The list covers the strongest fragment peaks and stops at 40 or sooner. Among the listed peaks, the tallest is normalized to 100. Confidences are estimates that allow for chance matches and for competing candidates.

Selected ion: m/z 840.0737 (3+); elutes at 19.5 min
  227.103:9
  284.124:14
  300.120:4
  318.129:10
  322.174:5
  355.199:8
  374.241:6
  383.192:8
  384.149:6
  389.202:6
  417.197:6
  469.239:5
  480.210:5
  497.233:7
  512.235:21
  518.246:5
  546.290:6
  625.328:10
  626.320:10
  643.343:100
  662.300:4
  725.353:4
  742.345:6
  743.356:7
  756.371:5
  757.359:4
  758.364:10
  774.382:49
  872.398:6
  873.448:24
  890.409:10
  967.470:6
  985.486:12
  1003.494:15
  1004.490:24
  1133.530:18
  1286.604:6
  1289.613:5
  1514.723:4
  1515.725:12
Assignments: 374.241: y3 +NLK; 546.290: y5 +GD; 643.343: y6 +P; 322.174: y6(2+); 774.382: y7 +M; 873.448: y8 +V; 1004.490: y9 +M; 1133.530: y10 +E; 1289.613: y12 +GV; 1515.725: y14 +PE; 758.364: y14(2+); 318.129: b3 +TTD; 417.197: b4 +V; 518.246: b5 +T; 662.300: b7 +GS; 890.409: b9 +VE; 1003.494: b10 +L; 1286.604: b13 +PEG; 1514.723: b15 +VE; 625.328: y6-18; 626.320: y6-17; 756.371: y7-18; 757.359: y7-17; 300.120: b3-18; 743.356: b8-18; 872.398: b9-18; 985.486: b10-18; 389.202: a4; 227.103: internal-PE; 284.124: internal-PEG; 383.192: internal-PEGV; 384.149: internal-PGDN; 497.233: internal-PGDNL; 512.235: internal-PEGVE
Sequence: TTDVTGSVELPEGVEMVMPGDNLK 99%
Modifications: none; Monoisotopic mass: 2517.1979 Da; Error: +0.6 ppm; Bond coverage: 15 of 23; Observed mass: 2517.199 Da; Residues the ladder does not order: T1-D3, G6-S7, V8-E9, P11-E12, G20-D21, N22-K24

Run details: Cells grown in liquid culture; proteins loaded on SP3 beads, reduced, alkylated and trypsin-digested; peptides analysed by shotgun LC-MS/MS on a Q Exactive HF. Sample conditions: organism: unclassified Chromatiaceae bacterium; strain: isolate SS13; material: cells. Proteolysis: trypsin. The instrument was Q Exactive HF.